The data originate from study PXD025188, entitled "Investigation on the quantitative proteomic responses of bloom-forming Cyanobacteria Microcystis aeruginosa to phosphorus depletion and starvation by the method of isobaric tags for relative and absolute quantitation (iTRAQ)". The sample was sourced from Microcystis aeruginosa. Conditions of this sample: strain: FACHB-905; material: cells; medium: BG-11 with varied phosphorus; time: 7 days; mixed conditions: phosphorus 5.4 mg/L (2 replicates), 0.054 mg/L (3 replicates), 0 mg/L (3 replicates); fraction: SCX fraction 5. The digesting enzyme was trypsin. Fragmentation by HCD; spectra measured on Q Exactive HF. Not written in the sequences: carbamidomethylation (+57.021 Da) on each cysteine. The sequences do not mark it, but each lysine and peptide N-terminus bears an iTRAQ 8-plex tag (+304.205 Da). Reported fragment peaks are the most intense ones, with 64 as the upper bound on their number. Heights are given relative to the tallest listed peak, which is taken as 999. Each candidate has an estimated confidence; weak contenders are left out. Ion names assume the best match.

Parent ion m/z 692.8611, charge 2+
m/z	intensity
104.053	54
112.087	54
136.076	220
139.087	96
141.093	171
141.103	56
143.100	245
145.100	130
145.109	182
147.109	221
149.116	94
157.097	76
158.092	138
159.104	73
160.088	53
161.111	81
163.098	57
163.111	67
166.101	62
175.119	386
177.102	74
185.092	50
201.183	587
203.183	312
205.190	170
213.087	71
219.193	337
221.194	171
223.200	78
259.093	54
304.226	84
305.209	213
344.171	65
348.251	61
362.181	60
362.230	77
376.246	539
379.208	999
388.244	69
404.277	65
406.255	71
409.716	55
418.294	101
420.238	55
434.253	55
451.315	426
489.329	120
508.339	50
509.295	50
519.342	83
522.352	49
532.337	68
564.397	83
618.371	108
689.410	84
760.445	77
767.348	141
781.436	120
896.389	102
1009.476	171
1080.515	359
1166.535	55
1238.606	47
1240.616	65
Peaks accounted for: {"175.119": "y1", "379.208": "y3", "767.348": "y7", "896.389": "y8", "1009.476": "y9", "376.246": "b1", "489.329": "b2", "618.371": "b3", "689.410": "b4", "760.445": "b5", "158.092": "y1-NH3", "362.181": "y3-NH3", "348.251": "a1", "104.053": "immonium M", "112.087": "immonium R-NH3", "305.209": "intact tag"}
Candidate sequences:
* AIEAAMDGFR, near certain
Elemental formula: C53[13C]7H97N16[15N]O18S; Precursor error: -3.4 ppm; Backbone bonds with an ion: 7 of 9; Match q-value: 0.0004; Protein's organism: Microcystis aeruginosa; Precursor neutral mass: 1383.708 Da